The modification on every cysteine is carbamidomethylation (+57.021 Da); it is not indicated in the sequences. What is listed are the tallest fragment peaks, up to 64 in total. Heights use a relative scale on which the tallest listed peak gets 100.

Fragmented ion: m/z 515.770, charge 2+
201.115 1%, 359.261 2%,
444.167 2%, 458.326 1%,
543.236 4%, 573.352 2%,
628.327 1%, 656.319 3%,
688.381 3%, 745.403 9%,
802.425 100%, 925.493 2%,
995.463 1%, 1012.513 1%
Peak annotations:
y3+ +VIK	359.261
y4+ +V	458.326
y5+ +D	573.352
y6+ +D	688.381
y7+ +G	745.403
y8+ +G	802.425
First choice: DIGGDDVVIK (almost certain)
Mods: none
Share of listed intensity explained: 88%
Protein's organism: Periconia digitata
Neutral mass: 1029.525 Da
Order taken from the database: D1-I2, V8-K10

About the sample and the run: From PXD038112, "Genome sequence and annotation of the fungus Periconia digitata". The sample derives from Periconia digitata. Sample details: strain: Y3 (CNCM I-4278); material: mycelium. Proteins were subjected to digestion with trypsin. For these measurements the instrument was timsTOF Pro.